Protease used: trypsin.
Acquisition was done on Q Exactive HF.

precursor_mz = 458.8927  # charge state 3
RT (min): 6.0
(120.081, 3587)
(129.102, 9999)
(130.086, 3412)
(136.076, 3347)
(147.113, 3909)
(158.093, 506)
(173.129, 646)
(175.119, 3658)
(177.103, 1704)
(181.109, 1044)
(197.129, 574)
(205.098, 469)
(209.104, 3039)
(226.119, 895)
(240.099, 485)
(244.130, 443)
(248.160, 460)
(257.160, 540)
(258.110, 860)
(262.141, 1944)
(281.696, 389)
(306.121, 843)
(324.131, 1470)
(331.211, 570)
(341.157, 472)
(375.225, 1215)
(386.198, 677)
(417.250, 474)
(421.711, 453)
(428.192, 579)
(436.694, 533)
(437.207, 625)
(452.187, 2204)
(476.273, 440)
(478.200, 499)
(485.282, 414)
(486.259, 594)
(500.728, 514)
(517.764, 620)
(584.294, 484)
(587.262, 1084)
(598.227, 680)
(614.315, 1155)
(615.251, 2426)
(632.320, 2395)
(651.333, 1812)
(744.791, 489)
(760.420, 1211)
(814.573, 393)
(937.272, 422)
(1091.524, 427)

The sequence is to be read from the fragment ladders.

A precursor at m/z 458.8927 with charge 3+ means a neutral mass of 1373.656 Da.

y series, read from the C-terminus, starting from water plus a proton (19.018):
y1 147.113: +128.095 = K
y2 262.141: +115.028 = D
y3 375.225: +113.084 = L/I
y5 632.320: +257.095 = a gap that may be C(+57.02) + P, or E + Q (this step gives no order)
y6 760.420: +128.100 = K
Last y ion to MH+: 614.24 = a stretch of undetermined residues

b ladder as read from the N-terminus, with a proton (1.007) as the base:
b2 209.104: +208.097 = a gap that may be A + H (this step gives no order)
b3 324.131: +115.027 = D
b4 452.187: +128.056 = Q
b5 615.251: +163.064 = Y

From these steps alone: {208.097}DQYK{257.095}LDK. Any L could be I.

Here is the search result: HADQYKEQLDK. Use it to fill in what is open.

HA accounts for the 208.097 gap (calc. 208.096).
EQ accounts for the 257.095 gap (calc. 257.101).
Calculated mass 1373.658 Da; observed 1373.656 Da.

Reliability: 0.99
Peak assignments: 129.102 y_1-18, 130.086 y_1-17, 136.076 immonium Y, 147.113 y_1, 181.109 a_2, 209.104 b_2, 240.099 int(EQ-18), 244.130 y_2-18, 258.110 int(EQ), 262.141 y_2, 306.121 b_3-18, 324.131 b_3, 375.225 y_3, 428.192 b_7-17(2+), 436.694 b_7(2+), 452.187 b_4, 486.259 y_4-17, 500.728 b_8(2+), 517.764 y_8-17(2+), 587.262 a_5, 598.227 b_5-17, 614.315 y_5-18, 615.251 b_5, 632.320 y_5, 760.420 y_6